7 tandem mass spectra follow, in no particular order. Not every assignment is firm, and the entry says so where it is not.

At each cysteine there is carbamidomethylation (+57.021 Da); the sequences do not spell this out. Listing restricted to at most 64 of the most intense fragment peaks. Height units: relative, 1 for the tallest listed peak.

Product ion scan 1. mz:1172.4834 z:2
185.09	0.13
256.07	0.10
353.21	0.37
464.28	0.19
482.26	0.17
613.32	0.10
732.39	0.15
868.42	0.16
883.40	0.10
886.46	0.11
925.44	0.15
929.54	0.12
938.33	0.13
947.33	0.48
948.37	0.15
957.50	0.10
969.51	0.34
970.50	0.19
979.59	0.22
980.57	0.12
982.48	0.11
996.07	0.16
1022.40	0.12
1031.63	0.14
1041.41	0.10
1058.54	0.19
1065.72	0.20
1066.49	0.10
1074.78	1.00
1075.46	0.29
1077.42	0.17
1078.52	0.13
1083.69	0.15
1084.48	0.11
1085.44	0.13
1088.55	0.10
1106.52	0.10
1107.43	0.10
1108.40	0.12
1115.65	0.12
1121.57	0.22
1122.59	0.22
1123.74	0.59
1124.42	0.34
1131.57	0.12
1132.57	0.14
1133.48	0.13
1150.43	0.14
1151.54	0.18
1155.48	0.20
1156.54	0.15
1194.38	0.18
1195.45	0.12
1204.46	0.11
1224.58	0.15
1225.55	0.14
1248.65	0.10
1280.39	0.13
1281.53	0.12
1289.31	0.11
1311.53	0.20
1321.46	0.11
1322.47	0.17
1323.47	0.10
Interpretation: IAAPELHK[+8.0142]GDS[+79.9663]DS[+79.9663]EEDEPTK[+8.0142]
ID confidence: 95%
Matched intensity: 30%
Ion assignments:
185.09	0.13 = b2
256.07	0.10 = y2 or b3
353.21	0.37 = y3 or b4
464.28	0.19 = y4-H2O or b5-H2O
482.26	0.17 = y4 or b5
613.32	0.10 = ?
732.39	0.15 = b7
868.42	0.16 = b8
883.40	0.10 = ?
886.46	0.11 = ?
925.44	0.15 = b9
929.54	0.12 = ?
938.33	0.13 = ?
947.33	0.48 = b17-H3PO4^2 or y16-H3PO4^2
948.37	0.15 = ?
957.50	0.10 = ?
969.51	0.34 = ?
970.50	0.19 = ?
979.59	0.22 = ?
980.57	0.12 = ?
982.48	0.11 = ?
996.07	0.16 = b18-H3PO4^2 or y17-H3PO4^2
1022.40	0.12 = y8
1031.63	0.14 = ?
1041.41	0.10 = ?
1058.54	0.19 = ?
1065.72	0.20 = ?
1066.49	0.10 = ?
1074.78	1.00 = ?
1075.46	0.29 = ?
1077.42	0.17 = ?
1078.52	0.13 = ?
1083.69	0.15 = ?
1084.48	0.11 = ?
1085.44	0.13 = ?
1088.55	0.10 = ?
1106.52	0.10 = ?
1107.43	0.10 = ?
1108.40	0.12 = ?
1115.65	0.12 = ?
1121.57	0.22 = ?
1122.59	0.22 = ?
1123.74	0.59 = precursor-H3PO4^2
1124.42	0.34 = ?
1131.57	0.12 = ?
1132.57	0.14 = ?
1133.48	0.13 = ?
1150.43	0.14 = ?
1151.54	0.18 = ?
1155.48	0.20 = ?
1156.54	0.15 = ?
1194.38	0.18 = ?
1195.45	0.12 = ?
1204.46	0.11 = ?
1224.58	0.15 = b12-H3PO4
1225.55	0.14 = b12-H3PO4 13C
1248.65	0.10 = ?
1280.39	0.13 = ?
1281.53	0.12 = ?
1289.31	0.11 = ?
1311.53	0.20 = ?
1321.46	0.11 = y11-H3PO4
1322.47	0.17 = b12
1323.47	0.10 = b12 13C

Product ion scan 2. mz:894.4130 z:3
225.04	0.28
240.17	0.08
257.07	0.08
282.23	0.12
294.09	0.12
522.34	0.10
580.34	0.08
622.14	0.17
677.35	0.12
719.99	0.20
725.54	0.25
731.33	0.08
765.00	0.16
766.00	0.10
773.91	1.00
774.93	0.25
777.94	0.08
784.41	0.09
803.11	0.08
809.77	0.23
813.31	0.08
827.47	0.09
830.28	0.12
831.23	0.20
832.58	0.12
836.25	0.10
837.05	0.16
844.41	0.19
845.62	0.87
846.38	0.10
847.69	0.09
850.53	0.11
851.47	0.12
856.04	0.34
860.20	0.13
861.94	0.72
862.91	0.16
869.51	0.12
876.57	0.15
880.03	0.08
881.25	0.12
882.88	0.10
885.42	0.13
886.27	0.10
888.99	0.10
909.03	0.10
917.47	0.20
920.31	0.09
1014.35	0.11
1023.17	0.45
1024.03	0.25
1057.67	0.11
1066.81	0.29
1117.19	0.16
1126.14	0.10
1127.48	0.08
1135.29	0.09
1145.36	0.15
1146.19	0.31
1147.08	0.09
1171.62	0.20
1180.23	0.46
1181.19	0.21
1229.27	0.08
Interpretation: no peptide assigned

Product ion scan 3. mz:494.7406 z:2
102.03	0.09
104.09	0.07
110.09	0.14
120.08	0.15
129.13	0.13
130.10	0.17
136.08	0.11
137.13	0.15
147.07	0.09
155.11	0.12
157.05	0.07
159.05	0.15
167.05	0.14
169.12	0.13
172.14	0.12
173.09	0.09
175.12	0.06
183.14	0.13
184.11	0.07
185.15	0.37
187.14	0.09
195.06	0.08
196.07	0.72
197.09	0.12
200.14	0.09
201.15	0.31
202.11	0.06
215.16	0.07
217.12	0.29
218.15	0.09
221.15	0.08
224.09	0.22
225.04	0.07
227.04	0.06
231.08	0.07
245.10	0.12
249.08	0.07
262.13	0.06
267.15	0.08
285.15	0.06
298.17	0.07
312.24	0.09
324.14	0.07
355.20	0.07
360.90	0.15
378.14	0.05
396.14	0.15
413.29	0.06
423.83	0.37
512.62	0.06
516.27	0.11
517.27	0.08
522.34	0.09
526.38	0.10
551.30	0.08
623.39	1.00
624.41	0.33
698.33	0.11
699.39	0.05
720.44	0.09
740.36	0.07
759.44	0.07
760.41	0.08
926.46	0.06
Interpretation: TS[+79.9663]PPLLDR[+10.0083]
ID confidence: 95%
Matched intensity: 28%
Ion assignments:
102.03	0.09 = ?
104.09	0.07 = ?
110.09	0.14 = ?
120.08	0.15 = ?
129.13	0.13 = ?
130.10	0.17 = ?
136.08	0.11 = ?
137.13	0.15 = ?
147.07	0.09 = ?
155.11	0.12 = ?
157.05	0.07 = ?
159.05	0.15 = ?
167.05	0.14 = y1-H2O
169.12	0.13 = ?
172.14	0.12 = ?
173.09	0.09 = ?
175.12	0.06 = ?
183.14	0.13 = ?
184.11	0.07 = ?
185.15	0.37 = y1
187.14	0.09 = ?
195.06	0.08 = ?
196.07	0.72 = ?
197.09	0.12 = ?
200.14	0.09 = ?
201.15	0.31 = ?
202.11	0.06 = ?
215.16	0.07 = ?
217.12	0.29 = ?
218.15	0.09 = ?
221.15	0.08 = ?
224.09	0.22 = ?
225.04	0.07 = ?
227.04	0.06 = ?
231.08	0.07 = ?
245.10	0.12 = ?
249.08	0.07 = ?
262.13	0.06 = ?
267.15	0.08 = ?
285.15	0.06 = ?
298.17	0.07 = ?
312.24	0.09 = y5^2
324.14	0.07 = ?
355.20	0.07 = ?
360.90	0.15 = y6^2
378.14	0.05 = ?
396.14	0.15 = y3-NH3
413.29	0.06 = y3
423.83	0.37 = ?
512.62	0.06 = ?
516.27	0.11 = ?
517.27	0.08 = ?
522.34	0.09 = ?
526.38	0.10 = y4
551.30	0.08 = ?
623.39	1.00 = y5
624.41	0.33 = y5 13C
698.33	0.11 = ?
699.39	0.05 = ?
720.44	0.09 = y6
740.36	0.07 = ?
759.44	0.07 = ?
760.41	0.08 = ?
926.46	0.06 = ?

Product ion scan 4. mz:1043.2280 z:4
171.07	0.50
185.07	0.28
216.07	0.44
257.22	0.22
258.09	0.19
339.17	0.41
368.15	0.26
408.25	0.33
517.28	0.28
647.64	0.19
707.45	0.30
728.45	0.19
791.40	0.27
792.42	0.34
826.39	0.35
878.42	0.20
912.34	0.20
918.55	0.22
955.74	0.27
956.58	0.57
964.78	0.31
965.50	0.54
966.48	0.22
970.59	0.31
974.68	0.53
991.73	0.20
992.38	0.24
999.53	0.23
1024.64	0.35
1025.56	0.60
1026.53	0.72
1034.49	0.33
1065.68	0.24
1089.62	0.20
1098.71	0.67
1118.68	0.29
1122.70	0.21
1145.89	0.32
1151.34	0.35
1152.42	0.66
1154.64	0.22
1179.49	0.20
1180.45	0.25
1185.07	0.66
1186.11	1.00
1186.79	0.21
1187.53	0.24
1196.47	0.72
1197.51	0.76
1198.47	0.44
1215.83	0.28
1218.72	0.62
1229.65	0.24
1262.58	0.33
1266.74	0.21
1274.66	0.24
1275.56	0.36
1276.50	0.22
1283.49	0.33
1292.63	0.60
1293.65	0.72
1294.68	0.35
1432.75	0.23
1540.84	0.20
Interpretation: GLSQMTTSADTDVDTSK[+8.0142]DK[+8.0142]TESVTSGPMSPEGSPSK[+8.0142]S[+79.9663]PSK[+8.0142]
ID confidence: 90%
Other possibilities: GLSQMTTSADTDVDTSK[+8.0142]DK[+8.0142]TESVTSGPMSPEGSPS[+79.9663]K[+8.0142]SPSK[+8.0142], probability 5%
Too few site-determining ions to place the modification firmly.
Matched intensity: 37%
Ion assignments for the leading candidate:
171.07	0.50 = b2
185.07	0.28 = ?
216.07	0.44 = ?
257.22	0.22 = ?
258.09	0.19 = ?
339.17	0.41 = y3
368.15	0.26 = b4-H2O
408.25	0.33 = y4-H3PO4 or y8-H3PO4^2
517.28	0.28 = b5
647.64	0.19 = ?
707.45	0.30 = y14-H3PO4^2
728.45	0.19 = y7-H3PO4
791.40	0.27 = ?
792.42	0.34 = ?
826.39	0.35 = y7
878.42	0.20 = ?
912.34	0.20 = ?
918.55	0.22 = ?
955.74	0.27 = ?
956.58	0.57 = ?
964.78	0.31 = ?
965.50	0.54 = ?
966.48	0.22 = ?
970.59	0.31 = y9
974.68	0.53 = ?
991.73	0.20 = ?
992.38	0.24 = b10
999.53	0.23 = b19^2
1024.64	0.35 = b30^3
1025.56	0.60 = ?
1026.53	0.72 = y29^3
1034.49	0.33 = ?
1065.68	0.24 = ?
1089.62	0.20 = ?
1098.71	0.67 = y31^3 or y11-H3PO4
1118.68	0.29 = ?
1122.70	0.21 = ?
1145.89	0.32 = ?
1151.34	0.35 = y33^3
1152.42	0.66 = ?
1154.64	0.22 = ?
1179.49	0.20 = ?
1180.45	0.25 = a12
1185.07	0.66 = y34^3
1186.11	1.00 = ?
1186.79	0.21 = ?
1187.53	0.24 = ?
1196.47	0.72 = y11
1197.51	0.76 = ?
1198.47	0.44 = ?
1215.83	0.28 = ?
1218.72	0.62 = y35^3
1229.65	0.24 = ?
1262.58	0.33 = y36^3
1266.74	0.21 = ?
1274.66	0.24 = ?
1275.56	0.36 = ?
1276.50	0.22 = ?
1283.49	0.33 = y12
1292.63	0.60 = ?
1293.65	0.72 = ?
1294.68	0.35 = ?
1432.75	0.23 = ?
1540.84	0.20 = y30-H3PO4^2

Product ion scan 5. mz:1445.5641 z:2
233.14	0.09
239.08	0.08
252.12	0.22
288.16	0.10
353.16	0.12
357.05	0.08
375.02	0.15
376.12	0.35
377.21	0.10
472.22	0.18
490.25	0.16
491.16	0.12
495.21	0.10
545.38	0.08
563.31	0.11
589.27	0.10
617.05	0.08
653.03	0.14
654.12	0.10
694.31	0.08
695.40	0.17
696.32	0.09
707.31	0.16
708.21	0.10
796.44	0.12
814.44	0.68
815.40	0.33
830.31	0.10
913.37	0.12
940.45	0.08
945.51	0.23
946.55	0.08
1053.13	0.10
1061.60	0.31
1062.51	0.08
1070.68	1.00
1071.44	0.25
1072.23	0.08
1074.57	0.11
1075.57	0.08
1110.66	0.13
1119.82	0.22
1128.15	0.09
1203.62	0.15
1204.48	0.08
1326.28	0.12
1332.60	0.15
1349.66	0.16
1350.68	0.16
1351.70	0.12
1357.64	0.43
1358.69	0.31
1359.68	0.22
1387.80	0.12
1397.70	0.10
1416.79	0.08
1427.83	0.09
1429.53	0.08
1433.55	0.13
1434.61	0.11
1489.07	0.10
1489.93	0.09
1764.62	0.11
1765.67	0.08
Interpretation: DGDSYDPYDFS[+79.9663]DTEEEMPQVHTPK[+8.0142]
ID confidence: 85%
Other possibilities: DGDSYDPYDFSDT[+79.9663]EEEMPQVHTPK[+8.0142], probability 10%
Too few site-determining ions to place the modification firmly.
Matched intensity: 48%
Ion assignments for the leading candidate:
233.14	0.09 = ?
239.08	0.08 = ?
252.12	0.22 = y2
288.16	0.10 = b3
353.16	0.12 = y3
357.05	0.08 = b4-H2O
375.02	0.15 = b4
376.12	0.35 = ?
377.21	0.10 = ?
472.22	0.18 = y4-H2O
490.25	0.16 = y4
491.16	0.12 = ?
495.21	0.10 = ?
545.38	0.08 = ?
563.31	0.11 = ?
589.27	0.10 = y5
617.05	0.08 = ?
653.03	0.14 = b6
654.12	0.10 = ?
694.31	0.08 = ?
695.40	0.17 = ?
696.32	0.09 = ?
707.31	0.16 = ?
708.21	0.10 = ?
796.44	0.12 = y7-H2O
814.44	0.68 = y7
815.40	0.33 = y7 13C
830.31	0.10 = ?
913.37	0.12 = b8
940.45	0.08 = y16-H3PO4^2
945.51	0.23 = y8
946.55	0.08 = y8 13C
1053.13	0.10 = ?
1061.60	0.31 = ?
1062.51	0.08 = ?
1070.68	1.00 = y18-H3PO4^2 or y17^2
1071.44	0.25 = ?
1072.23	0.08 = ?
1074.57	0.11 = y9
1075.57	0.08 = y9 13C
1110.66	0.13 = ?
1119.82	0.22 = ?
1128.15	0.09 = y19-H3PO4^2
1203.62	0.15 = y10
1204.48	0.08 = y10 13C
1326.28	0.12 = ?
1332.60	0.15 = y11
1349.66	0.16 = ?
1350.68	0.16 = ?
1351.70	0.12 = ?
1357.64	0.43 = ?
1358.69	0.31 = ?
1359.68	0.22 = ?
1387.80	0.12 = ?
1397.70	0.10 = ?
1416.79	0.08 = y12-NH3
1427.83	0.09 = ?
1429.53	0.08 = a12
1433.55	0.13 = y12
1434.61	0.11 = y12 13C
1489.07	0.10 = ?
1489.93	0.09 = ?
1764.62	0.11 = ?
1765.67	0.08 = ?

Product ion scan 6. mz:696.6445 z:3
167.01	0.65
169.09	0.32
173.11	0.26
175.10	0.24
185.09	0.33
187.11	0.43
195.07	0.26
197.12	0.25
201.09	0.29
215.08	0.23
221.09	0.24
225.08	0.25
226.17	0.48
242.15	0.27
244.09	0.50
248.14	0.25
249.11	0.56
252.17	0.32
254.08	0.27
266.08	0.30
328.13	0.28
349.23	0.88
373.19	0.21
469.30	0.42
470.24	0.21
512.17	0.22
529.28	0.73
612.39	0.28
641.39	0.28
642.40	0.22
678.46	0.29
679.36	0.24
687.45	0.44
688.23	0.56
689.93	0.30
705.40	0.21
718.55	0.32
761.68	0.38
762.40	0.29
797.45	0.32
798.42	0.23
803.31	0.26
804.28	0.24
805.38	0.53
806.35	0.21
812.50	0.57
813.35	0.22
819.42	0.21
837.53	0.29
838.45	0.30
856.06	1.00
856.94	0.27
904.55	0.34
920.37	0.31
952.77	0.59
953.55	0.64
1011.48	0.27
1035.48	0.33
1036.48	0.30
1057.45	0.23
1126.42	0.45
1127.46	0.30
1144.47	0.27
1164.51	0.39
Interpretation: LS[+79.9663]PSTSGPHSHDYLPQER
ID confidence: 85%
Other possibilities: LSPS[+79.9663]TSGPHSHDYLPQER, probability 10%
Too few site-determining ions to place the modification firmly.
Matched intensity: 28%
Ion assignments for the leading candidate:
167.01	0.65 = ?
169.09	0.32 = ?
173.11	0.26 = ?
175.10	0.24 = y1
185.09	0.33 = ?
187.11	0.43 = ?
195.07	0.26 = ?
197.12	0.25 = ?
201.09	0.29 = ?
215.08	0.23 = ?
221.09	0.24 = ?
225.08	0.25 = ?
226.17	0.48 = ?
242.15	0.27 = ?
244.09	0.50 = ?
248.14	0.25 = ?
249.11	0.56 = ?
252.17	0.32 = ?
254.08	0.27 = ?
266.08	0.30 = ?
328.13	0.28 = ?
349.23	0.88 = ?
373.19	0.21 = ?
469.30	0.42 = ?
470.24	0.21 = ?
512.17	0.22 = y4-NH3
529.28	0.73 = y4
612.39	0.28 = b7-H3PO4
641.39	0.28 = y10^2
642.40	0.22 = ?
678.46	0.29 = ?
679.36	0.24 = ?
687.45	0.44 = ?
688.23	0.56 = ?
689.93	0.30 = y11^2
705.40	0.21 = ?
718.55	0.32 = y12^2
761.68	0.38 = y13^2
762.40	0.29 = ?
797.45	0.32 = ?
798.42	0.23 = ?
803.31	0.26 = ?
804.28	0.24 = ?
805.38	0.53 = y6
806.35	0.21 = y6 13C
812.50	0.57 = y14^2
813.35	0.22 = ?
819.42	0.21 = ?
837.53	0.29 = ?
838.45	0.30 = ?
856.06	1.00 = y15^2
856.94	0.27 = ?
904.55	0.34 = y16^2
920.37	0.31 = y7
952.77	0.59 = ?
953.55	0.64 = ?
1011.48	0.27 = ?
1035.48	0.33 = ?
1036.48	0.30 = ?
1057.45	0.23 = y8
1126.42	0.45 = ?
1127.46	0.30 = ?
1144.47	0.27 = y9
1164.51	0.39 = ?

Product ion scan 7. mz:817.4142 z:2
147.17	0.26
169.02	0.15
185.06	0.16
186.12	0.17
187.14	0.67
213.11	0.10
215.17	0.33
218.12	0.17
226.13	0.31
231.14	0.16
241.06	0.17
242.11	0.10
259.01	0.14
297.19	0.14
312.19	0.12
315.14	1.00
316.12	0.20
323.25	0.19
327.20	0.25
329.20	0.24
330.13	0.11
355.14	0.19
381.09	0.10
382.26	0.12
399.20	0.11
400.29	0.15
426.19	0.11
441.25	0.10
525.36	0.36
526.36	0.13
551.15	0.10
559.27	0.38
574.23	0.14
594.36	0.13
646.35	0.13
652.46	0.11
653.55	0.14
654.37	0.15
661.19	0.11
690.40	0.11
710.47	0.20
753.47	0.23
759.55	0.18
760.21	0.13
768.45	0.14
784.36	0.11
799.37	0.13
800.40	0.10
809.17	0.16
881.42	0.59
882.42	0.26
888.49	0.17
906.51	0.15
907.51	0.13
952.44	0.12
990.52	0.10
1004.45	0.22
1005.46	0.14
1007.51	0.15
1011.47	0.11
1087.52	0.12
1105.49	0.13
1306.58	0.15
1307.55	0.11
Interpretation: TLNAETPKSS[+79.9663]PLPAK
ID confidence: 55%
Other possibilities: TLNAETPKS[+79.9663]SPLPAK, probability 40%
Too few site-determining ions to place the modification firmly.
Ion assignments for the leading candidate:
147.17	0.26 = y1
169.02	0.15 = ?
185.06	0.16 = ?
186.12	0.17 = ?
187.14	0.67 = a2
213.11	0.10 = ?
215.17	0.33 = b2
218.12	0.17 = y2
226.13	0.31 = ?
231.14	0.16 = ?
241.06	0.17 = ?
242.11	0.10 = ?
259.01	0.14 = ?
297.19	0.14 = y3-H2O
312.19	0.12 = b3-NH3
315.14	1.00 = y3
316.12	0.20 = ?
323.25	0.19 = ?
327.20	0.25 = ?
329.20	0.24 = b3
330.13	0.11 = ?
355.14	0.19 = ?
381.09	0.10 = ?
382.26	0.12 = b4-H2O
399.20	0.11 = ?
400.29	0.15 = b4
426.19	0.11 = ?
441.25	0.10 = ?
525.36	0.36 = y5
526.36	0.13 = y5 13C
551.15	0.10 = ?
559.27	0.38 = ?
574.23	0.14 = ?
594.36	0.13 = y6-H3PO4
646.35	0.13 = ?
652.46	0.11 = ?
653.55	0.14 = y12^2
654.37	0.15 = ?
661.19	0.11 = ?
690.40	0.11 = ?
710.47	0.20 = ?
753.47	0.23 = ?
759.55	0.18 = ?
760.21	0.13 = ?
768.45	0.14 = precursor-H3PO4^2
784.36	0.11 = ?
799.37	0.13 = ?
800.40	0.10 = ?
809.17	0.16 = ?
881.42	0.59 = ?
882.42	0.26 = ?
888.49	0.17 = ?
906.51	0.15 = y9-H3PO4
907.51	0.13 = y8
952.44	0.12 = ?
990.52	0.10 = ?
1004.45	0.22 = y9
1005.46	0.14 = y9 13C
1007.51	0.15 = y10-H3PO4
1011.47	0.11 = b10-H3PO4
1087.52	0.12 = ?
1105.49	0.13 = y10
1306.58	0.15 = ?
1307.55	0.11 = ?

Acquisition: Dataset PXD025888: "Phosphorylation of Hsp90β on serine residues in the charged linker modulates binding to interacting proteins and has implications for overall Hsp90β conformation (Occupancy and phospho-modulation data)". Sample from Homo sapiens. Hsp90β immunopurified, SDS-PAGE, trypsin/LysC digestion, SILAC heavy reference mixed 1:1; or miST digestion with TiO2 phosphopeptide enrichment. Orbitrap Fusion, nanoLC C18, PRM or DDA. Data acquired on Orbitrap Fusion. Fragments were measured at unit resolution, so match them within 0.5 m/z.